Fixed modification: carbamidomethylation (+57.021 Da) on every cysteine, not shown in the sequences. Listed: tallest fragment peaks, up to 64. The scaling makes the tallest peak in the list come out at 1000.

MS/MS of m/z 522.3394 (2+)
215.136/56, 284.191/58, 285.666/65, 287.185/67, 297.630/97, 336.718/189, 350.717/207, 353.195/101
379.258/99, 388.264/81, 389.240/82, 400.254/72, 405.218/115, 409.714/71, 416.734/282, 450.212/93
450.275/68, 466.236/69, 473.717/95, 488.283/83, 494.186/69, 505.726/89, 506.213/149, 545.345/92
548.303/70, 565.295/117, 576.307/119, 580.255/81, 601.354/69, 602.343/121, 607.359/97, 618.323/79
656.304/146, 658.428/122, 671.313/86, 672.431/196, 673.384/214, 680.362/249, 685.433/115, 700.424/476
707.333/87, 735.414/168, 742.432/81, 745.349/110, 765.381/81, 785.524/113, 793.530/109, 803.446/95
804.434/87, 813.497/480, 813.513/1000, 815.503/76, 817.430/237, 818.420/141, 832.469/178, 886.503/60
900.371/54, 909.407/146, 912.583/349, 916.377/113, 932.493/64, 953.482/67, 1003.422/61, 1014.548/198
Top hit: LHRPPVIVL
Posterior probability: 0.98
Other contenders: n/a
Mods: none
Molecular formula: C50H86N14O10
Monoisotopic mass: 1042.6651 Da
Intensity explained: 29%
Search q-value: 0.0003
Protein's organism: Homo sapiens
Neutral mass: 1042.664 Da
Order taken from the database: L1-H2, R3-P5
Fragment annotation: 350.717 b6++, 379.258 a3+, 389.240 b3-H2O+, 601.354 b5+, 672.431 a6+, 700.424 b6+, 793.530 y7+, 813.513 b7+, 912.583 b8+

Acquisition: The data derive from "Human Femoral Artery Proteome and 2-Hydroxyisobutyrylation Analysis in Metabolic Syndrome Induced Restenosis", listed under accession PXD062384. Biological source: Homo sapiens. The enzyme used for digestion was trypsin. Source instrument: timsTOF Pro. The software merged each recognised isotope cluster into one peak at charge 1.